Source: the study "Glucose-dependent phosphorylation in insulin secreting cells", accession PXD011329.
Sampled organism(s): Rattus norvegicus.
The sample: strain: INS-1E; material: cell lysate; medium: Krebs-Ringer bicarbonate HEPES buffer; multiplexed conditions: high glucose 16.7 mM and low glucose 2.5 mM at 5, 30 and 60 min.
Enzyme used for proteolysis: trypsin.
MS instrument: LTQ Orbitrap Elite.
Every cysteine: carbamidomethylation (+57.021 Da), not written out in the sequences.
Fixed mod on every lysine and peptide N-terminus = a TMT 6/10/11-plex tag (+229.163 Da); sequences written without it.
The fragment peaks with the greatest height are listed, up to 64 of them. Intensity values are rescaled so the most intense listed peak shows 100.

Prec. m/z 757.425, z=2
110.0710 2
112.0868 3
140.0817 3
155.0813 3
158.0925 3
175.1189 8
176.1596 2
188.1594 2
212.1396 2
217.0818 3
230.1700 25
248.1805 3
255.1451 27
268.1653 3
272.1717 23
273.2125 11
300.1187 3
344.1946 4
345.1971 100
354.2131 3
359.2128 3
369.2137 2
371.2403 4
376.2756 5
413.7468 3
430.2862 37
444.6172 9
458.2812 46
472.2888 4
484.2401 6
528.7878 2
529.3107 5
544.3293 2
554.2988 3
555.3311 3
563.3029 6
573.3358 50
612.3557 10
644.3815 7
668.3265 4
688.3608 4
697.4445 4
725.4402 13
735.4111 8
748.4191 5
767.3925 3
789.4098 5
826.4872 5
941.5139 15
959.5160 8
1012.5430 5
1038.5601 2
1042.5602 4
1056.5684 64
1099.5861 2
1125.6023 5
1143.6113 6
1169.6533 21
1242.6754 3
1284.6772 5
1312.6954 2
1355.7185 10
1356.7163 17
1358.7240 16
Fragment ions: 345.1971 -> b1+, 1056.5684 -> y10+, 573.3358 -> y5+, 458.2812 -> b2+, 430.2862 -> a2+, 255.1451 -> y2-NH3+, 230.1700 -> intact tag, 272.1717 -> y2+, 1169.6533 -> y11+, 941.5139 -> b7+, 725.4402 -> b5+, 612.3557 -> b4+, 175.1189 -> y1+, 959.5160 -> y9+, 1143.6113 -> b9+, 484.2401 -> internal PGLTD, 1125.6023 -> b9-H2O+, 789.4098 -> y7+, 748.4191 -> precursor-H2O++, 826.4872 -> b6+, 371.2403 -> y3+, 697.4445 -> a5+, 472.2888 -> y4+, 1042.5602 -> b8+, 688.3608 -> y6+, 1242.6754 -> b10+, 112.0868 -> immonium R-NH3, 555.3311 -> b3+, 268.1653 -> internal IPG, 158.0925 -> y1-NH3+, 217.0818 -> internal TD, 354.2131 -> y3-NH3+, 155.0813 -> internal PG, 1038.5601 -> y10-H2O+, 528.7878 -> y10++, 369.2137 -> internal PGLT
ID: DIPGLTDTTVPR
How sure: high, 99%
Other candidates: none
Modified residues: only the fixed ones
Molecular formula: C63[13C]4H113N16[15N]O22
Calculated mass: 1512.8351 Da
Cleavages seen: 11 of 11
Precursor neutral mass: 1512.835 Da
Residues the ladder does not order: none